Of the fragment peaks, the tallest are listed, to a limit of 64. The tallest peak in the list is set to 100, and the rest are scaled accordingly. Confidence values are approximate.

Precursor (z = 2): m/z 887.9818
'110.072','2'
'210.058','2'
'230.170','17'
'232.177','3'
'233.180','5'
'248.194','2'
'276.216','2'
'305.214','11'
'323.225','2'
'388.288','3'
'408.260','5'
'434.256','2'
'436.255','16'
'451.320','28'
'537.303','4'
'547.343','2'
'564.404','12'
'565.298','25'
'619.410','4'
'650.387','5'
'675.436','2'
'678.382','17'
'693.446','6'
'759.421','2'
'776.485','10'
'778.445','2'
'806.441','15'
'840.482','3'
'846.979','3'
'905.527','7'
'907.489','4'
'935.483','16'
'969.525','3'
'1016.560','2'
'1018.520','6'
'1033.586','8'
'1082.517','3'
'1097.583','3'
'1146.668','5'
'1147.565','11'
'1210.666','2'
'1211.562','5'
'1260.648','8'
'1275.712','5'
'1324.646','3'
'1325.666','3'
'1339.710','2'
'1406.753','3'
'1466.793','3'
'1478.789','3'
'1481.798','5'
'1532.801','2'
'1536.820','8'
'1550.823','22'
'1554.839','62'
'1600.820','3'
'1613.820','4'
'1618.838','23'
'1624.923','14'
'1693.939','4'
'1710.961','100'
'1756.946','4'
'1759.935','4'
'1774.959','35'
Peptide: (+304.21)-MEIQEM(+15.99)Q(+0.98)LK(+304.21)
Match probability: 85%
Also possible: (+304.21)-MELQEM(+15.99)Q(+0.98)LK(+304.21) (confidence 15%)
I/L variants: identical fragment masses.
Modified residues: a TMTpro tag on the N-terminus, oxidation on M6, deamidation on Q7 and a TMTpro tag on K9; Precursor mass error: -0.6 ppm; Neutral mass: 1773.949 Da
Ions assigned, taking the likeliest candidate:
* 305.214 = tag ion
* 408.260 = a1
* 436.255 = b1
* 451.320 = y1
* 537.303 = a2
* 564.404 = y2
* 565.298 = b2
* 650.387 = a3
* 675.436 = y3-H2O
* 678.382 = b3
* 693.446 = y3
* 776.485 = y4-CH4SO
* 778.445 = a4
* 806.441 = b4
* 840.482 = y4
* 905.527 = y5-CH4SO
* 907.489 = a5
* 935.483 = b5
* 969.525 = y5
* 1018.520 = b6-CH4SO
* 1033.586 = y6-CH4SO
* 1082.517 = b6
* 1097.583 = y6
* 1146.668 = y7-CH4SO
* 1147.565 = b7-CH4SO
* 1210.666 = y7
* 1211.562 = b7
* 1260.648 = b8-CH4SO
* 1275.712 = y8-CH4SO
* 1324.646 = b8
* 1339.710 = y8
* 1774.959 = precursor

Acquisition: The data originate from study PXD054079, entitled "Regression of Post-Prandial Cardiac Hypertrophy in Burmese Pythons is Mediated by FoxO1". The material is from Python bivittatus. The sample: material: heart ventricle tissue; mixed: pooled feeding timepoints (TMT multiplex). Cleaved with trypsin. Data acquired on Q Exactive HF-X. Multiply charged fragments may be listed at their singly charged m/z, since the data were charge-deconvoluted.